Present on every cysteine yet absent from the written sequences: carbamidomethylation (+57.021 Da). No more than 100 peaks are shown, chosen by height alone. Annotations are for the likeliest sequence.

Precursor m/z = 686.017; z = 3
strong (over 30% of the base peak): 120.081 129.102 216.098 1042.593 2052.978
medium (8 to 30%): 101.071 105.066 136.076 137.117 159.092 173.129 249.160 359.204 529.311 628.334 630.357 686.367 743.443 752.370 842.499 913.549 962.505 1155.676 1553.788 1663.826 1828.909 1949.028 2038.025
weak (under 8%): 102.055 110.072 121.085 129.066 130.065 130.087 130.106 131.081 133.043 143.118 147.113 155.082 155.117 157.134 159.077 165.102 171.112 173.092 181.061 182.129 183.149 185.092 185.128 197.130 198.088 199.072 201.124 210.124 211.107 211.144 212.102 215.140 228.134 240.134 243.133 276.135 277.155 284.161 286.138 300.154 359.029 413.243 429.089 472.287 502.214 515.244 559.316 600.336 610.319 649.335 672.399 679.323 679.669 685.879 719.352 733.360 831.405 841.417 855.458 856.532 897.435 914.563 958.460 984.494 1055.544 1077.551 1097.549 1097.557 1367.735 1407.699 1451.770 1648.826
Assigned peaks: 185.128 -> y1, 719.352 -> y5, 855.458 -> y6, 984.494 -> y7, 1055.544 -> y8, 649.335 -> y10++, 1553.788 -> y13, 841.417 -> y14++, 1828.909 -> y15, 228.134 -> b2, 1407.699 -> y11-H2O, 1663.826 -> y14-H2O, 210.124 -> b2-H2O, 211.107 -> b2-NH3, 101.071 -> a1, 102.055 -> Imm-E, 120.081 -> Imm-F, 136.076 -> Imm-Y, 159.092 -> Imm-W, 121.085 -> Imm-F M+1
First choice: QVFQGAQELAEK[Label:13C(6)15N(2)]GWQYR[Label:13C(6)15N(4)] (very likely)
Formula: C80[13C]12H136N20[15N]6O27 | Share of listed intensity explained: 19%

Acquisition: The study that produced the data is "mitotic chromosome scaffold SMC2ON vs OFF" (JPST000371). The specimen is from Gallus gallus. The sample: material: mitotic chromosome scaffold; silac mix: SMC2 on versus SMC2 off. Proteins were digested with trypsin. MS used: LTQ Orbitrap Velos.